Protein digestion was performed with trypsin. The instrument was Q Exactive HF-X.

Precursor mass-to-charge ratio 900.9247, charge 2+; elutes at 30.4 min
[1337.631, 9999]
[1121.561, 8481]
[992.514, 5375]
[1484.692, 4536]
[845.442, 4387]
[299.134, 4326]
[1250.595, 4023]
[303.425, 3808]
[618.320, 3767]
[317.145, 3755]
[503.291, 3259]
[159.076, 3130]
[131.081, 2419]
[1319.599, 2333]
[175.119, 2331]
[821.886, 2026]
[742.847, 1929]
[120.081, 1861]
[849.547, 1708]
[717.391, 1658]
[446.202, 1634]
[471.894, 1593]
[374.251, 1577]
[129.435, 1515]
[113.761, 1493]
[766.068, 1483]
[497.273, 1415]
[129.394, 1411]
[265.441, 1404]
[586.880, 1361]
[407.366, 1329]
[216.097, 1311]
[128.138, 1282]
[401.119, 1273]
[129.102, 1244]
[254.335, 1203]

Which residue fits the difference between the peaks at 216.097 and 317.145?
The spacing of 101.048 matches threonine (T), whose residue mass is 101.048.

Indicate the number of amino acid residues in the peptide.
16 residues long.

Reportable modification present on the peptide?
No modification to report.

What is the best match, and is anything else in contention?
SAGTFSEEFQVDEAKR
Assignment confidence: firm, 99%
Alternatives: none

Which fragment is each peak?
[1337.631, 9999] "y11"
[1121.561, 8481] "y9"
[992.514, 5375] "y8"
[1484.692, 4536] "y12"
[845.442, 4387] "y7"
[299.134, 4326] "b4-H2O"
[1250.595, 4023] "y10"
[303.425, 3808] "unassigned"
[618.320, 3767] "y5"
[317.145, 3755] "b4"
[503.291, 3259] "y4"
[159.076, 3130] "b2"
[131.081, 2419] "a2"
[1319.599, 2333] "y11-H2O"
[175.119, 2331] "y1"
[821.886, 2026] "y14++"
[742.847, 1929] "y12++"
[120.081, 1861] "Imm-F"
[849.547, 1708] "unassigned"
[717.391, 1658] "y6"
[446.202, 1634] "b5-H2O"
[471.894, 1593] "unassigned"
[374.251, 1577] "y3"
[129.435, 1515] "unassigned"
[113.761, 1493] "unassigned"
[766.068, 1483] "unassigned"
[497.273, 1415] "unassigned"
[129.394, 1411] "unassigned"
[265.441, 1404] "unassigned"
[586.880, 1361] "unassigned"
[407.366, 1329] "unassigned"
[216.097, 1311] "b3"
[128.138, 1282] "unassigned"
[401.119, 1273] "unassigned"
[129.102, 1244] "unassigned"
[254.335, 1203] "unassigned"

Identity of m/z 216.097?
Identity of m/z 216.097: b3 - the first 3 residues (SAG), charge 1+.

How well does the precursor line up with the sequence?
The theoretical m/z is 900.9236, which gives an error of +1.2 ppm.

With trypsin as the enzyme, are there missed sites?
The count is 1, after K15.

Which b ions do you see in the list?
b2, b3 and b4.